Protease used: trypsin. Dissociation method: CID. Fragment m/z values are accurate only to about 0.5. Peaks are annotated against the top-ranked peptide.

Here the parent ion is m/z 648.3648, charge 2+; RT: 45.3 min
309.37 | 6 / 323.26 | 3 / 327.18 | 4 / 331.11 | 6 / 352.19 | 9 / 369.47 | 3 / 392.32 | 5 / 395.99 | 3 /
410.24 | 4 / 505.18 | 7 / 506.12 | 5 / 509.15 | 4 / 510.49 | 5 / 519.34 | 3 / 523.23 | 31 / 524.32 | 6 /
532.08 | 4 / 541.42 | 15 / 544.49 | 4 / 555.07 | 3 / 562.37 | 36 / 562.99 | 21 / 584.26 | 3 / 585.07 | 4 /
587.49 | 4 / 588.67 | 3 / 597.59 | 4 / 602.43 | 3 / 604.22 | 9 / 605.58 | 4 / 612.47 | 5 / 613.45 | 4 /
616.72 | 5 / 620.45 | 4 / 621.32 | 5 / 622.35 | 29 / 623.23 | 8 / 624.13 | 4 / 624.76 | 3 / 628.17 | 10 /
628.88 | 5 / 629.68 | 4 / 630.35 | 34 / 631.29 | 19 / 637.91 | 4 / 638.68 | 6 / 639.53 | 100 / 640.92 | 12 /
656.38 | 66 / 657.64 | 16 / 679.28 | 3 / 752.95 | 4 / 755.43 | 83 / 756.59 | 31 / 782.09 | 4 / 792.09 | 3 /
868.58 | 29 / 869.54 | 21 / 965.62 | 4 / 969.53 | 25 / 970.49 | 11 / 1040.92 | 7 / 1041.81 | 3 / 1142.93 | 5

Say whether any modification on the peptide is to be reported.
None to report.

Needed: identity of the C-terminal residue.
It is lysine (K).

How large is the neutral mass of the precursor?
First m/z − 1.00728, then × 2: 1294.715 Da.

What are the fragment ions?
327.18 = b4 | 331.11 = y3 | 410.24 = b5-H2O | 523.23 = b6-H2O | 524.32 = b6-H2O isotope | 541.42 = b6 | 562.37 = y11-H2O 2+ | 622.35 = b7-H2O | 623.23 = b7-H2O isotope | 639.53 = parent-H2O 2+ | 656.38 = y6 | 755.43 = y7 | 756.59 = y7 isotope | 868.58 = y8 | 965.62 = b10 | 969.53 = y9 | 970.49 = y9 isotope

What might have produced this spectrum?
GPTATLVPIDSPK
Confidence in the match: 99%

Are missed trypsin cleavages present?
There are none.

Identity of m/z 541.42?
The signal at m/z 541.42 is annotated b6: the first 6 residues (GPTATL), charge 1+.

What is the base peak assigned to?
That peak, m/z 639.53, is parent-H2O 2+: the whole peptide after loss of water.

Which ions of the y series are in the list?
y3, y6, y7, y8 and y9.